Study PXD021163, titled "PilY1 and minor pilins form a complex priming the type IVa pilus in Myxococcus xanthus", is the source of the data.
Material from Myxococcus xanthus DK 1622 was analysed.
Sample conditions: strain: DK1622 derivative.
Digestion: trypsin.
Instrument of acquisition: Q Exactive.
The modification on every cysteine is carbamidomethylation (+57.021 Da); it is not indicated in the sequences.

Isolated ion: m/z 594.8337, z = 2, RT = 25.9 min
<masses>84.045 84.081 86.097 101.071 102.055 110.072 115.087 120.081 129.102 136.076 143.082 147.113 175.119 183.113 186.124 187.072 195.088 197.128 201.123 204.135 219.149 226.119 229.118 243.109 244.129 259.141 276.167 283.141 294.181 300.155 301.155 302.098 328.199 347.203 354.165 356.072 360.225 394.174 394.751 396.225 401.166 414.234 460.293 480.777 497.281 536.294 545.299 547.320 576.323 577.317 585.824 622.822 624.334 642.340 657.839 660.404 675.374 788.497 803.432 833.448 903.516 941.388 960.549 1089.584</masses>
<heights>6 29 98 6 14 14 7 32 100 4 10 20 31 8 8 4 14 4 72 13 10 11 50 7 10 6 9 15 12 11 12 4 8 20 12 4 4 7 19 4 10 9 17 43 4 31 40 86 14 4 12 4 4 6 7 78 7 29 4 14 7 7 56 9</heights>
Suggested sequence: VEGDKLSLATR (secure)
Formula: C50H89N15O18 | Theoretical neutral mass: 1187.6510 Da | Precursor error: +1.6 ppm | Matched intensity: 65% | Bonds covered: 9 of 10 | Protein: Phosphoglycerate kinase (pgk, Q1D8J0) | Position in protein: 239-249 | Protein's organism: Myxococcus xanthus | Precursor neutral mass: 1187.653 Da
Fragment ions: 175.119 (y1) | 276.167 (y2) | 347.203 (y3) | 460.293 (y4) | 547.320 (y5) | 660.404 (y6) | 788.497 (y7) | 394.751 (y7++) | 960.549 (y9) | 480.777 (y9++) | 1089.584 (y10) | 545.299 (y10++) | 229.118 (b2) | 401.166 (b4) | 642.340 (b6) | 259.141 (y2-NH3) | 536.294 (y10-H2O++) | 624.334 (b6-H2O) | 201.123 (a2) | 585.824 (p-H2O++) | 187.072 (int(EG)) | 244.129 (int(DK)) | 302.098 (int(EGD)) | 414.234 (int(GDKL)) | 84.045 (Imm-E-H2O) | 84.081 (Imm-K-NH3) | 86.097 (Imm-L/I) | 102.055 (Imm-E)